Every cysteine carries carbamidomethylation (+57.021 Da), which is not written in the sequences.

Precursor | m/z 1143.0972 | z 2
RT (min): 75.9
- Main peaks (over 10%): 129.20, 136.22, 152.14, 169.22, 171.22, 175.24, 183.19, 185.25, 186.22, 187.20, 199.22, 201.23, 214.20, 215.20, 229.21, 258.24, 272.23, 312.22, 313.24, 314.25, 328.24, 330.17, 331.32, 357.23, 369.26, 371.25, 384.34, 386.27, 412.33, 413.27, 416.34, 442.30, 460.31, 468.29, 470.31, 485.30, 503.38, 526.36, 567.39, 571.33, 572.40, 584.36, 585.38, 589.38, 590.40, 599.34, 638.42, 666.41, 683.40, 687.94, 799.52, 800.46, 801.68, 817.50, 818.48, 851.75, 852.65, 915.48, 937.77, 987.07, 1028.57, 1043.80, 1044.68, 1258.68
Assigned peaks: 175.24 y1 +R, 331.32 y2 +R, 460.31 y3 +E, 589.38 y4 +E, 817.50 y6 +ID, 638.42 y10²⁺, 687.94 y11²⁺ +V, 851.75 y14²⁺ +VVE, 937.77 y16²⁺ +GD, 987.07 y17²⁺ +V, 199.22 b2 +VV, 313.24 b3 +N, 412.33 b4 +V, 584.36 b6 +GD, 683.40 b7 +V, 442.30 y3-H2O, 571.33 y4-H2O, 572.40 y4-NH3, 799.52 y6-H2O, 800.46 y6-NH3, 915.48 y7-NH3, 1028.57 y8-NH3, 1258.68 y10-NH3, 567.39 b6-NH3, 666.41 b7-NH3, 171.22 a2, 384.34 a4, 585.38 b6 13C, 590.40 y4 13C, 818.48 y6 13C
Sequence: VVNVGDVVEVMVLDIDEERR 0.99
Modifications: none; Mass error: +2.9 ppm; Intensity explained: 57%; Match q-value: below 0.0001; Protein match: Small ribosomal subunit protein bS1 (rpsA, P0AG69); Observed mass: 2284.180 Da; Order taken from the database: G5-D6, V8-E9, M11-D14, I15-D16

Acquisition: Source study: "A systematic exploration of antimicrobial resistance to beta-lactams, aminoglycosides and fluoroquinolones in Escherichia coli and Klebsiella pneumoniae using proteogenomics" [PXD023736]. Organism(s): Escherichia coli. Sample details: material: cell pellet; medium: Mueller-Hinton II broth; time: overnight culture. Peptides were produced with trypsin as the protease. For these measurements the instrument was Orbitrap Fusion Lumos and fragmentation was done by HCD. Fragment masses are of low resolution, good to about 0.5 m/z.